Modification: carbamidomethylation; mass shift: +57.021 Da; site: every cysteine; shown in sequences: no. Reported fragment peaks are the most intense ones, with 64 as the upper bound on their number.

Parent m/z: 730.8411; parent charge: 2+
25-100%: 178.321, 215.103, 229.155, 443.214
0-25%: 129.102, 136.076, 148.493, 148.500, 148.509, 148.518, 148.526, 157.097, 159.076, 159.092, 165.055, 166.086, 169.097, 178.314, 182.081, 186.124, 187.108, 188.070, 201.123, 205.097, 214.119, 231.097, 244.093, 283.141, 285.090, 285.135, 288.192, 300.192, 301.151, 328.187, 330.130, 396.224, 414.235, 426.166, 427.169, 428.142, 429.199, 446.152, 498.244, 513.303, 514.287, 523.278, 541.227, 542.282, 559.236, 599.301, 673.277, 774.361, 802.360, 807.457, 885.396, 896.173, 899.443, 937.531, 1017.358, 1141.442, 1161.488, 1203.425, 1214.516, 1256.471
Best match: SN[Deamidated]GADLSGVTEEAPL, 0.85
Mods: deamidation on N2
Calculated monoisotopic mass: 1459.6678 Da
Mass error: -0.1 ppm
Explained intensity: 24%
Cleavages seen: 5 of 14
Taxon: Homo sapiens
Measured neutral mass: 1459.668 Da
Stretches of unproven order: S1-D5, S7-V9, T10-E12, P14-L15
Ions assigned: 229.155 is y2, 244.093 is internal-N[Deamidated]GA, 300.192 is y3, 330.130 is internal-EEA, 428.142 is b5-18, 446.152 is b5, 541.227 is b6-18, 559.236 is b6, 774.361 is a9, 802.360 is b9, 885.396 is b10-18, 1161.488 is b12, 1214.516 is b13-18

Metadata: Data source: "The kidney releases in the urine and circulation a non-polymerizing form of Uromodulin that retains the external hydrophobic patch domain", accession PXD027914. Species sampled: Homo sapiens. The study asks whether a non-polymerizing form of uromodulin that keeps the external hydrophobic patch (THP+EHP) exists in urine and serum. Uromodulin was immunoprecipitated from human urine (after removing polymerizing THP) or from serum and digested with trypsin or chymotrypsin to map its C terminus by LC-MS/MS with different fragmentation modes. Sample conditions: method: Orbitrap Fusion Lumos, chymotrypsin digest, EThcD. For digestion, chymotrypsin was used. Precursor fragmentation: HCD.